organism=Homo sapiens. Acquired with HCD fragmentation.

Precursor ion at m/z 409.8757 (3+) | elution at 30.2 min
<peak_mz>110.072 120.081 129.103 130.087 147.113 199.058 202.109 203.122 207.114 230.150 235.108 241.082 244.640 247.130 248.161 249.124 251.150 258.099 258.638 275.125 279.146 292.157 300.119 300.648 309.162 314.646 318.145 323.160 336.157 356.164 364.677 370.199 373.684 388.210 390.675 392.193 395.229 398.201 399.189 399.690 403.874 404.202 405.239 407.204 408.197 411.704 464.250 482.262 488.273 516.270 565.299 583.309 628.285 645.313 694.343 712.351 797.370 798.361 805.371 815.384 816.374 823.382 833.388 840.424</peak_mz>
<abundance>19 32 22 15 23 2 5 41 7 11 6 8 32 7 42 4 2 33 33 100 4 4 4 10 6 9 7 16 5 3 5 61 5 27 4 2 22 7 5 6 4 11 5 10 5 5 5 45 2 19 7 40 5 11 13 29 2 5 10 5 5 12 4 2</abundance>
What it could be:
1. HHLQETSFTK	near certain
Share of listed intensity explained: 77%
Measured neutral mass: 1226.605 Da
Residues the ladder does not order: none
Interpreted peaks: immonium H at 110.072 | immonium F at 120.081 | y(1)-H2O at 129.103 | y(1)-NH3 at 130.087 | y(1) at 147.113 | SF-CO internal at 207.114 | y(2)-H2O at 230.150 | SF internal at 235.108 | a(2) at 247.130 | y(2) at 248.161 | FT internal at 249.124 | HL internal at 251.150 | b(4)(2+) at 258.638 | b(2) at 275.125 | y(5)(2+) at 292.157 | b(5)-NH3(2+) at 314.646 | TSF-H2O internal at 318.145 | b(5)(2+) at 323.160 | TSF internal at 336.157 | b(6)-H2O(2+) at 364.677 | b(3)-H2O at 370.199 | b(6)(2+) at 373.684 | b(3) at 388.210 | y(3) at 395.229 | precursor-H2O(3+) at 403.874 | precursor-NH3(3+) at 404.202 | b(7)-H2O(2+) at 408.197 | y(7)-H2O(2+) at 411.704 | y(4)-H2O at 464.250 | y(4) at 482.262 | a(4) at 488.273 | b(4) at 516.270 | y(5)-H2O at 565.299 | y(5) at 583.309 | b(5)-NH3 at 628.285 | b(5) at 645.313 | y(6)-H2O at 694.343 | y(6) at 712.351 | b(7)-H2O at 815.384 | y(7)-NH3 at 823.382 | b(7) at 833.388